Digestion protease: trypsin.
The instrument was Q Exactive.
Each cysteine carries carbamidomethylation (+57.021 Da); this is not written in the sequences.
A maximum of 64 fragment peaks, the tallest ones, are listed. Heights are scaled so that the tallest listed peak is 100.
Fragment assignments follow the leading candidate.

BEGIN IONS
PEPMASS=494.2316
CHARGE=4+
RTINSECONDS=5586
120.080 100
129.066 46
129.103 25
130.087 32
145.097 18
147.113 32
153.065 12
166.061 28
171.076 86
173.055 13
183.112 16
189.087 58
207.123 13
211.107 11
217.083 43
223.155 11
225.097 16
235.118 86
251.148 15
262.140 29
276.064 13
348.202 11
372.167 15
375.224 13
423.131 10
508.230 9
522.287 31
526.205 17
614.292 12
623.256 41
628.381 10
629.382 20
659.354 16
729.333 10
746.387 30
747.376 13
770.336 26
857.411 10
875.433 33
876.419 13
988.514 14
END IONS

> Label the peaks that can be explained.
147.11 = y1, 262.14 = y2, 375.22 = y3, 659.35 = y5, 746.39 = y6, 875.43 = y7, 988.51 = y8, 217.08 = b2, 129.10 = y1-18, 130.09 = y1-17, 857.41 = y7-18, 189.09 = a2, 207.12 = internal-PH-28, 235.12 = internal-PH, 276.06 = internal-CD, 348.20 = internal-PHL, 372.17 = internal-SHF, 770.34 = internal-PHLCDF, 120.08 = imm. F

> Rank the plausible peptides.
TDPHLCDFLESHFLDK
Estimated probability: 99%

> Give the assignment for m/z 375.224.
m/z 375.224 is labelled y3, which refers to the last 3 residues (LDK), charge 1+.

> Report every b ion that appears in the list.
b2.

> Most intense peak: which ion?
It is imm. F at m/z 120.080: the immonium ion of phenylalanine.